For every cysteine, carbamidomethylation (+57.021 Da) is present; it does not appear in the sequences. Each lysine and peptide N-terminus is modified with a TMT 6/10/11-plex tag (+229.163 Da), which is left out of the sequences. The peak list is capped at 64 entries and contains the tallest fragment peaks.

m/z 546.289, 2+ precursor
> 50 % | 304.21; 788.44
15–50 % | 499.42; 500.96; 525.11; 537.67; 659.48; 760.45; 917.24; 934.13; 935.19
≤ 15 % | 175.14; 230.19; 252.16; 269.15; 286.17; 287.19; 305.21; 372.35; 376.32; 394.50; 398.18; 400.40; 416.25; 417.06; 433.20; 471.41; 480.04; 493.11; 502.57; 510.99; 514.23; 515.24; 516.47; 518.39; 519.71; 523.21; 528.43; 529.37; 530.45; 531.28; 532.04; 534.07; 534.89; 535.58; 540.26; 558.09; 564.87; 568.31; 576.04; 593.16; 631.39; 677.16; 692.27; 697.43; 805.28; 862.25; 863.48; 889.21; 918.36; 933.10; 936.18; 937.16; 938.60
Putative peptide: GLVCEER
Certainty: firm, 99%
Modified residues: only the fixed ones
Elemental formula: C42[13C]4H79N12[15N]O15S
Intensity explained: 51%
Source protein: Ganglioside-induced differentiation-associated protein 1-like 1 (GDAP1L1, Q96MZ0)
Position in protein: 69-75
Species: Homo sapiens
Observed mass: 1090.563 Da
Stretches of unproven order: none
Annotated peaks:
| m/z | ion |
|---|---|
| 175.14 | y1 |
| 304.21 | y2 |
| 433.20 | y3 |
| 593.16 | y4 |
| 692.27 | y5 |
| 287.19 | b1 |
| 400.40 | b2 |
| 499.42 | b3 |
| 659.48 | b4 |
| 788.44 | b5 |
| 286.17 | y2-H2O |
| 416.25 | y3-NH3 |
| 372.35 | a2 |
| 471.41 | a3 |
| 631.39 | a4 |
| 760.45 | a5 |

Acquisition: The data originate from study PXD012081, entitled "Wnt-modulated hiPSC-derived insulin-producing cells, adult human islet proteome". The biological material was derived from Homo sapiens. Conditions of this sample: run type: fraction series; material: hiPSC-derived pancreatic endocrine cells and adult pancreatic islets (mixed in TMT pool); extract: basic pH reversed-phase peptide fraction. Digested with trypsin. MS instrument: Orbitrap Fusion | fragmentation: CID. Fragments were measured at unit resolution, so match them within 0.5 m/z.